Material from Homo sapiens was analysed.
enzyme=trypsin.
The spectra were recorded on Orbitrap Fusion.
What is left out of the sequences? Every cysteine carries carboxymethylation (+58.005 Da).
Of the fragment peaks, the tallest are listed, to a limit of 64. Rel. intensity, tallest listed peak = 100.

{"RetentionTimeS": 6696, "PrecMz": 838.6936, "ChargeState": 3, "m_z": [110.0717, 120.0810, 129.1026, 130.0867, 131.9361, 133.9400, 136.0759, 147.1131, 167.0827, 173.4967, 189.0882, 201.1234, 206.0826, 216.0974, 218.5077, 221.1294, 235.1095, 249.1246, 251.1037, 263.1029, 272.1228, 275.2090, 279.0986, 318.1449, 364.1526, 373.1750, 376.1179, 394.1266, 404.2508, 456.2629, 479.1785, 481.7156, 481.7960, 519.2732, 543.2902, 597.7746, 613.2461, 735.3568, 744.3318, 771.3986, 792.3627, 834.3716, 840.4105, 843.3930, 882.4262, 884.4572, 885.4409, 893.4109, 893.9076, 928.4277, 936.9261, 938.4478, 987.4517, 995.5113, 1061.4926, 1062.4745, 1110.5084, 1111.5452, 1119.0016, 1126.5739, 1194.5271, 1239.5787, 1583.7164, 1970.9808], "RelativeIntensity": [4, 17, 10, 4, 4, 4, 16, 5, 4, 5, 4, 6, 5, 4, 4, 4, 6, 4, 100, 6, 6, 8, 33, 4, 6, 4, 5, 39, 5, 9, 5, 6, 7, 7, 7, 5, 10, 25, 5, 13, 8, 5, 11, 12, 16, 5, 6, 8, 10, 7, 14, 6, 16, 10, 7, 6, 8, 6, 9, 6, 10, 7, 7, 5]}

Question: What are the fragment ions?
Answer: 147.1131 y1; 275.2090 y2; 404.2508 y3; 735.3568 y6; 882.4262 y7; 995.5113 y8; 1239.5787 y10; 1583.7164 y13; 792.3627 y13++; 893.4109 y15++; 936.9261 y16++; 987.4517 y17++; 279.0986 b2; 394.1266 b3; 129.1026 y1-H2O; 130.0867 y1-NH3; 834.3716 y14-NH3++; 376.1179 b3-H2O; 251.1037 a2; 189.0882 int(TS); 216.0974 int(TN); 221.1294 int(FT-CO); 235.1095 int(FS); 249.1246 int(FT); 263.1029 int(DF); 364.1526 int(DFT); 373.1750 int(DEK); 479.1785 int(FSED); 120.0810 imm. F; 136.0759 imm. Y; 893.9076 y15++ M+1

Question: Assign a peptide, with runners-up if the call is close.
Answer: DYDFTSTTTNEEDLFSEDEKK (high)

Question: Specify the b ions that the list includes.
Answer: b2 and b3.